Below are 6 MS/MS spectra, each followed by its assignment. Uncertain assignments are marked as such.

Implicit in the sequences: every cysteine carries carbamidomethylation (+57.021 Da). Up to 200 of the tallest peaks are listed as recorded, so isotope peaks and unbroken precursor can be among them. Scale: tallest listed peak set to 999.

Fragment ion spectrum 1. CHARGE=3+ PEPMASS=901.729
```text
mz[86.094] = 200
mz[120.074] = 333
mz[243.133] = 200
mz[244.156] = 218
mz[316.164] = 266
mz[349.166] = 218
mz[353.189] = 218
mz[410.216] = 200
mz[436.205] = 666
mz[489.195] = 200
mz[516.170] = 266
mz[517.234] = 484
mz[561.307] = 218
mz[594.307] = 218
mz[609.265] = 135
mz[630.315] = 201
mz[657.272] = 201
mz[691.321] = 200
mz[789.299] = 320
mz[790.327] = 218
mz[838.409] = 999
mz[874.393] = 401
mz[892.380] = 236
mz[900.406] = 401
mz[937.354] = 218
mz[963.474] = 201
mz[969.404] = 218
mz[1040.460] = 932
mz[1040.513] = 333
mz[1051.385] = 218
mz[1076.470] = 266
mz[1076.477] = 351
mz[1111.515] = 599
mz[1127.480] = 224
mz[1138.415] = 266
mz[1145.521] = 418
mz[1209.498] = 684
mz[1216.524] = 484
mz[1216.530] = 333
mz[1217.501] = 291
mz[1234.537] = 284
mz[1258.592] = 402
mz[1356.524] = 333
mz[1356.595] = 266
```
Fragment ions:
m/z 86.094: immonium L/I
m/z 243.133: int EL
m/z 349.166: y3
m/z 436.205: y4
m/z 517.234: b5
m/z 630.315: b6
m/z 691.321: y7-H3PO4
m/z 789.299: y7
m/z 838.409: y8-H3PO4
m/z 874.393: b8
m/z 1040.460: y10-H3PO4
m/z 1051.385: y9
m/z 1076.470: b10
m/z 1111.515: y11-H3PO4
m/z 1138.415: y10
m/z 1216.524: b12-H2O
m/z 1217.501: b12-NH3
m/z 1234.537: b12
m/z 1356.524: y12
Match: ASTQELEDMASALFASDFS[+79.9663]SVSSDK
Probability correct: 60%
Could also be: ASTQELEDMASALFASDFSS[+79.9663]VSSDK (30%); ASTQELEDMASALFASDFSSVS[+79.9663]SDK (5%)
The doubt is over which residue is modified.
Protein match: Protein FdhE (fdhE, Q8X8B9)

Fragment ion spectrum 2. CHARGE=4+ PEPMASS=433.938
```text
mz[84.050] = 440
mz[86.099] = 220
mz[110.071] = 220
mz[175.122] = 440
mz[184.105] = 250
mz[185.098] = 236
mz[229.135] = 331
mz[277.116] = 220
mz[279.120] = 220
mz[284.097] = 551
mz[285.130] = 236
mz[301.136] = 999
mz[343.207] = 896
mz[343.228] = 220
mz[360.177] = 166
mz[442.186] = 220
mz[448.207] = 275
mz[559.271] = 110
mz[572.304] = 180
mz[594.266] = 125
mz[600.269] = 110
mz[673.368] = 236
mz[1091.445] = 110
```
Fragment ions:
m/z 110.071: immonium H
m/z 175.122: y1
m/z 229.135: y2-NH3
m/z 301.136: b2
m/z 343.207: y3
m/z 448.207: b3
m/z 572.304: y5
m/z 673.368: y6
Match: YHFEQS[+79.9663]STTTQPAR
Probability correct: 45%
Could also be: YHFEQSS[+79.9663]TTTQPAR (30%); YHFEQSST[+79.9663]TTQPAR (10%)
The doubt is over which residue is modified.
Protein match: Cytochrome bd-I ubiquinol oxidase subunit 1 (cydA, P0ABJ9)

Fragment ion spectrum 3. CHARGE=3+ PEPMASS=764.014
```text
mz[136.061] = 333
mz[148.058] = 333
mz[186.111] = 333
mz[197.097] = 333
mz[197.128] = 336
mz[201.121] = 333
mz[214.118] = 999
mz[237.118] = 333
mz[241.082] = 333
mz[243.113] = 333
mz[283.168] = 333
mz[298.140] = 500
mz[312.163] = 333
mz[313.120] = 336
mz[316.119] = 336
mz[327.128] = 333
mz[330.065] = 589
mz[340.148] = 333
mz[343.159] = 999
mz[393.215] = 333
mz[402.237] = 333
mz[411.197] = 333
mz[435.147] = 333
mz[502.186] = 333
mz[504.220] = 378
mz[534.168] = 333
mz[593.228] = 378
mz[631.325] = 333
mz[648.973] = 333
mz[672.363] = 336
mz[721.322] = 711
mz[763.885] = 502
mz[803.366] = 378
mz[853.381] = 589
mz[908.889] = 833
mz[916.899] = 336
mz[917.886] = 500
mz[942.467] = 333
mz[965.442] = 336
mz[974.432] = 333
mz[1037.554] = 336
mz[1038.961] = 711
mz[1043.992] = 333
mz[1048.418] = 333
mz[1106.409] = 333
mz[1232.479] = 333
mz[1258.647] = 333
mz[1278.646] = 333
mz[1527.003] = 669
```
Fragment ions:
m/z 201.121: y2-NH3
m/z 214.118: b2
m/z 343.159: b3
m/z 402.237: y4-H2O
m/z 853.381: y14^2
m/z 908.889: y15-H2O^2
m/z 917.886: y15^2
m/z 965.442: y16-H2O^2
m/z 974.432: y16^2
m/z 1038.961: y17^2
Match: VNEIETY[+79.9663]M[+15.9949]DGVHLICTTAK
Probability correct: 45%
Could also be: VNEIETYM[+15.9949]DGVHLICT[+79.9663]TAK (10%); VNEIETYM[+15.9949]DGVHLICTT[+79.9663]AK (5%)
The doubt is over which residue is modified.

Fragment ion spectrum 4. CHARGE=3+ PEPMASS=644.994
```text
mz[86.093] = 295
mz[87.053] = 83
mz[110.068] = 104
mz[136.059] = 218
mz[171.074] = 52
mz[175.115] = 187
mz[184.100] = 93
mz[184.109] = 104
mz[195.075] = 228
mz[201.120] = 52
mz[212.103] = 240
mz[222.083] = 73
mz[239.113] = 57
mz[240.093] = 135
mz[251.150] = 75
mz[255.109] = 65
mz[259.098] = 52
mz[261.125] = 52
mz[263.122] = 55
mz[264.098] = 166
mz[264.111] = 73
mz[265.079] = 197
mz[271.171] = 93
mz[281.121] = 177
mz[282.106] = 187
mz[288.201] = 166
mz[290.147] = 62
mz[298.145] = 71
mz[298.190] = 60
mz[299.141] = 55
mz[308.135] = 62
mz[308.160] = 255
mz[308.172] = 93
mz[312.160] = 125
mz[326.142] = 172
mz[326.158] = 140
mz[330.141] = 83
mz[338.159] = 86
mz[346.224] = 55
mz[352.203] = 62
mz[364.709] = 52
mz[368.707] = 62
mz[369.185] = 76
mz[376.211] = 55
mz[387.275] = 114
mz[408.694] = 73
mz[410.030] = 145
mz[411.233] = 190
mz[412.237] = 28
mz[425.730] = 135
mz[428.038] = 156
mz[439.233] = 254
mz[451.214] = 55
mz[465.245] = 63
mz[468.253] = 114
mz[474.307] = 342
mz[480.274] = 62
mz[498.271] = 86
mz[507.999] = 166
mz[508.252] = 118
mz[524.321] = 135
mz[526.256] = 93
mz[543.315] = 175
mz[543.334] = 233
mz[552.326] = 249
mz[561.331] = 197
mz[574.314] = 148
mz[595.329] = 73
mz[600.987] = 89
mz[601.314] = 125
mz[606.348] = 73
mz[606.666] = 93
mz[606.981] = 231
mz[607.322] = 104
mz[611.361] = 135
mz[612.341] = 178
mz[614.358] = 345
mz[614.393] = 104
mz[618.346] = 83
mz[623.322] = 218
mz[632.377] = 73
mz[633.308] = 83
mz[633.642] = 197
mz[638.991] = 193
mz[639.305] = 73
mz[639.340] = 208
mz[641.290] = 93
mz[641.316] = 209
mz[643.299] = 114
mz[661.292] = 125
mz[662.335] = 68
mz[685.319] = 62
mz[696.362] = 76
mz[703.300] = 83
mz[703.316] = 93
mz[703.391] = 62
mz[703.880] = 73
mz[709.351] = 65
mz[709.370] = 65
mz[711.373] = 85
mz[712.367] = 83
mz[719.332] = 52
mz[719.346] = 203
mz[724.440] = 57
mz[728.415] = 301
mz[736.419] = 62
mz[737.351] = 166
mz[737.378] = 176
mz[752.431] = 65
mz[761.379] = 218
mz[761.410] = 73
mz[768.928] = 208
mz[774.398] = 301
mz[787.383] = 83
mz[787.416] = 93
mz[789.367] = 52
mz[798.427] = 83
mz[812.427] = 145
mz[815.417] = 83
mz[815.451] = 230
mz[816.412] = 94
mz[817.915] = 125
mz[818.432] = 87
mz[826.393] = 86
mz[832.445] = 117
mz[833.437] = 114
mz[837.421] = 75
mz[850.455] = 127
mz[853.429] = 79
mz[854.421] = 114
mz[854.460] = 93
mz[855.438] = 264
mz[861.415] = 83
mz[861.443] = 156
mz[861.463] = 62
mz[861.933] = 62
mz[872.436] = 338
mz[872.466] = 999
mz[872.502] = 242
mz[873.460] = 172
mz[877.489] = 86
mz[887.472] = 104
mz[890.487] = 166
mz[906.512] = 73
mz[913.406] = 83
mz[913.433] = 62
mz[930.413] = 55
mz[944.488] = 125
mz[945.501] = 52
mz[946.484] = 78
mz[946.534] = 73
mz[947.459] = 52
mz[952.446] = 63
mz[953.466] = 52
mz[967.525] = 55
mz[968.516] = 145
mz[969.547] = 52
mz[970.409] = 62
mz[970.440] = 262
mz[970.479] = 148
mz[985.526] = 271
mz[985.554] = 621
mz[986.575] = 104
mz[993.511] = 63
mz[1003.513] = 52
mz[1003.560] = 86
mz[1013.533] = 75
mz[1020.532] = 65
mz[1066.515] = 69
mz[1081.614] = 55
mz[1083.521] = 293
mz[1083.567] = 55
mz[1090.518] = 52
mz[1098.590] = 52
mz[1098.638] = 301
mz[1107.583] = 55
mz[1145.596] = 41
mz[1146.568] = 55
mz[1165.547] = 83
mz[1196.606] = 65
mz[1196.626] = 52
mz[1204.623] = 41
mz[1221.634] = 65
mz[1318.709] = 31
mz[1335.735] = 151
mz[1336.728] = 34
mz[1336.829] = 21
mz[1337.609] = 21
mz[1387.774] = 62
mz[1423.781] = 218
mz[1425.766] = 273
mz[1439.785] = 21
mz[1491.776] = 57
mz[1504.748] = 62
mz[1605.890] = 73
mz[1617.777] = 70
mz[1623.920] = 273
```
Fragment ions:
m/z 184.109: a2
m/z 195.075: b2-NH3
m/z 212.103: b2
m/z 239.113: int TH
m/z 251.150: int HL
m/z 281.121: b3-H2O
m/z 282.106: b3-NH3
m/z 288.201: y2
m/z 299.141: b3
m/z 330.141: int GSNA
m/z 364.709: y7-H3PO4^2
m/z 369.185: b7^2
m/z 387.275: y3
m/z 425.730: b8^2
m/z 439.233: int ISTH
m/z 474.307: y4
m/z 543.334: y5-H3PO4
m/z 606.981: y17^3
m/z 612.341: precursor-H3PO4^3
m/z 614.358: y6-H3PO4
m/z 618.346: y12-H3PO4^2
m/z 623.322: int PSISTH
m/z 638.991: precursor-H2O^3
m/z 641.290: y5
m/z 709.351: y13-NH3^2
m/z 709.370: a7
m/z 719.346: b7-H2O
m/z 728.415: y7-H3PO4
m/z 737.351: b7
m/z 761.379: y14^2
m/z 768.928: y15-H3PO4^2
m/z 774.398: b16-H3PO4^2
m/z 815.451: y8-H3PO4
m/z 817.915: y15^2
m/z 826.393: y7
m/z 832.445: b8-H2O
m/z 850.455: b8
m/z 861.443: y16^2
m/z 872.466: y9-H3PO4
m/z 913.406: y8
m/z 952.446: y9-H2O
m/z 970.440: y9
m/z 985.554: y10-H3PO4
m/z 1003.513: b10-NH3
m/z 1066.515: y10-NH3
m/z 1083.521: y10
m/z 1098.638: y11-H3PO4
m/z 1107.583: b11
m/z 1196.606: y11
m/z 1204.623: b12-NH3
m/z 1221.634: b12
m/z 1423.781: y14-H3PO4
m/z 1504.748: y14-NH3
m/z 1617.777: y15-NH3
m/z 1623.920: y16-H3PO4
Match: NPSISTHLLGSNAS[+79.9663]SVIR
Probability correct: 90%
Could also be: NPSISTHLLGSNASS[+79.9663]VIR (5%)
The doubt is over which residue is modified.
Protein match: Universal stress protein G (uspG, Q8XBT3)

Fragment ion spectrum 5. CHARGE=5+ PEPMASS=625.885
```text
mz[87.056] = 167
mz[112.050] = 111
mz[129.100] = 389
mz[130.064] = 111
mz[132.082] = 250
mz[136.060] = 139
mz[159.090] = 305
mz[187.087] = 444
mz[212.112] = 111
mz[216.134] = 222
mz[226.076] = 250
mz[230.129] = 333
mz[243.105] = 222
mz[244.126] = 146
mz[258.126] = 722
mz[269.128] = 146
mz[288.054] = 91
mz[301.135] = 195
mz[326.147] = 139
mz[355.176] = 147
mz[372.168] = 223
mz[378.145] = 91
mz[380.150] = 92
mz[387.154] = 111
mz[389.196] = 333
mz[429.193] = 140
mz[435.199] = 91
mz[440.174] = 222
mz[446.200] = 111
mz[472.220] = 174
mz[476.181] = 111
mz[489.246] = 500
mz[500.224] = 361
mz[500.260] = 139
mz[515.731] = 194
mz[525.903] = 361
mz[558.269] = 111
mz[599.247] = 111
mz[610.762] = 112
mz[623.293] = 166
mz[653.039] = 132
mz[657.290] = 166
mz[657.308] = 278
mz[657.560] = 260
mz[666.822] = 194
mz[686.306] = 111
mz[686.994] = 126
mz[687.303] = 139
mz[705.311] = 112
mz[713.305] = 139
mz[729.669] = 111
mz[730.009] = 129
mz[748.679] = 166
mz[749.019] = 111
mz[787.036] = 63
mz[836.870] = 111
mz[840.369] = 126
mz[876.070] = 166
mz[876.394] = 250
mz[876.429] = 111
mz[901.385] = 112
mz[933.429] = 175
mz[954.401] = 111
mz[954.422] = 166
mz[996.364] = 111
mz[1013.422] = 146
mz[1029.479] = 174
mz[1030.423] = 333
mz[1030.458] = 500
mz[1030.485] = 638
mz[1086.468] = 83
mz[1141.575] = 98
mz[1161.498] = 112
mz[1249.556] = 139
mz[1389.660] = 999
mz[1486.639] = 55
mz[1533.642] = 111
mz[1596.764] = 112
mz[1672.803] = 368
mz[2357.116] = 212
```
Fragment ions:
m/z 87.056: immonium N
m/z 159.090: immonium W
m/z 216.134: int SK
m/z 230.129: a2
m/z 244.126: y2-NH3
m/z 258.126: b2
m/z 269.128: int PGN
m/z 301.135: y6-NH3^2
m/z 326.147: int PGGN
m/z 372.168: b3
m/z 429.193: int WNQ
m/z 472.220: y5-NH3
m/z 489.246: y5
m/z 500.224: b4
m/z 515.731: y11^2
m/z 525.903: y16^3
m/z 558.269: y17^3
m/z 623.293: y13^2
m/z 666.822: y14^2
m/z 686.306: y15-H2O^2
m/z 686.994: y20^3
m/z 687.303: y7-H2O
m/z 705.311: y7
m/z 729.669: y21^3
m/z 730.009: y21^3 iso1
m/z 748.679: y22^3
m/z 749.019: y22^3 iso1
m/z 876.070: y26^3
m/z 1013.422: y11-NH3
m/z 1030.458: y11
m/z 1389.660: y15
m/z 1533.642: b14-NH3
m/z 1672.803: y17
Match: AWNQPGNNGQDRDPWGSSKPGGNSEGNGNK
Probability correct: 90%
Protein match: Protein HflK (hflK, P0ABC8)

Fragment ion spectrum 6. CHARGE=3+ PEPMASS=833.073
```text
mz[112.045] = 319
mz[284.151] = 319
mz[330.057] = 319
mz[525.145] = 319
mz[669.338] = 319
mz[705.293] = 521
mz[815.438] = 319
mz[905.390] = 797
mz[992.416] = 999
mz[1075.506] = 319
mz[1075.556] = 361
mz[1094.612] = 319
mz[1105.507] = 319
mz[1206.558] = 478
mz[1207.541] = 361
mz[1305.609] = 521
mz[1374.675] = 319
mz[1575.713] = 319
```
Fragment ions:
m/z 705.293: y6
m/z 905.390: y8
m/z 992.416: y9
m/z 1075.506: b10-H2O
m/z 1094.612: b11-H3PO4
m/z 1105.507: y10
m/z 1206.558: y11
m/z 1305.609: y12
m/z 1374.675: b13-H2O
Match: LQTLGLT[+79.9663]QGTVVTISAEGEDEQK
Probability correct: 45%
Could also be: LQT[+79.9663]LGLTQGTVVTISAEGEDEQK (35%); LQTLGLTQGT[+79.9663]VVTISAEGEDEQK (5%)
The doubt is over which residue is modified.
Protein match: Phosphocarrier protein HPr (ptsH, P0AA06)

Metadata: Organism(s): Escherichia coli. The protease here was trypsin. MS used: TripleTOF 5600.